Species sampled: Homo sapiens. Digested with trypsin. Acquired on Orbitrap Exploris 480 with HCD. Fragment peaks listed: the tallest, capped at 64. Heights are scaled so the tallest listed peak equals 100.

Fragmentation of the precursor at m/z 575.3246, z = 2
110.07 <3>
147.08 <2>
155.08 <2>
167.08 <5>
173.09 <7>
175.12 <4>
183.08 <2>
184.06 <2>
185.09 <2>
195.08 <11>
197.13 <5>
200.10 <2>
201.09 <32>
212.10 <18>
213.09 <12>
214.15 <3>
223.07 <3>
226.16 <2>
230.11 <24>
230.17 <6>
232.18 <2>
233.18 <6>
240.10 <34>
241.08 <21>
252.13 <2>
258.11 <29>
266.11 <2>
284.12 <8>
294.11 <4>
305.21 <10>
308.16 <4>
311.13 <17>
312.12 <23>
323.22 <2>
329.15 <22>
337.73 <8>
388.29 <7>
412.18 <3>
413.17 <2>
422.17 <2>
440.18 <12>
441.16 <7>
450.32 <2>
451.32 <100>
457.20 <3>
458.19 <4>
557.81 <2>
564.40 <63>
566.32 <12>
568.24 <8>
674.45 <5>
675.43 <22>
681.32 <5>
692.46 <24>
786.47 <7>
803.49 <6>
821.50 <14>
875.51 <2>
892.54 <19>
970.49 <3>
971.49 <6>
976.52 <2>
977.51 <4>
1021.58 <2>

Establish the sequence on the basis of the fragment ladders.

Precursor at m/z 575.3246 and 2+, hence neutral mass 1148.635 Da.

The y series is read from the C-terminus and starts from water plus a proton (19.018):
y1 451.32: +432.30 = K(+304.21)
y2 564.40: +113.08 = L/I
y3 692.46: +128.06 = Q
y4 821.50: +129.04 = E
y5 892.54: +71.04 = A
y6 1021.58: +129.04 = E
Delta mass, final y ion to intact peptide (MH+): 128.06 = Q

The b ladder begins at 1.007 (a proton) and is read from the N-terminus:
b2 258.11: +257.10 = a gap that fits A + W, or C(+57.02) + P, or E + Q (order open)
b3 329.15: +71.04 = A
b4 458.19: +129.04 = E
Spacing between the final b ion and MH+ minus water: 673.44 = a gap (residues unknown)

Assigned peptide QEAEQLK(tmtpro), theoretical mass 1148.636 Da. The mass differences alone cannot distinguish L from I.

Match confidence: 0.99
Marked peaks: 451.32: y1 | 564.40: y2 | 692.46: y3 | 821.50: y4 | 892.54: y5 | 1021.58: y6 | 258.11: b2 | 329.15: b3 | 458.19: b4 | 674.45: y3-H2O | 675.43: y3-NH3 | 803.49: y4-H2O | 875.51: y5-NH3 | 240.10: b2-H2O | 241.08: b2-NH3 | 311.13: b3-H2O | 312.12: b3-NH3 | 440.18: b4-H2O | 441.16: b4-NH3 | 568.24: b5-H2O | 681.32: b6-H2O | 230.11: a2 | 566.32: precursor-H2O++ | 173.09: internal EA-CO | 183.08: internal EA-H2O | 201.09: internal EA | 305.21: intact tag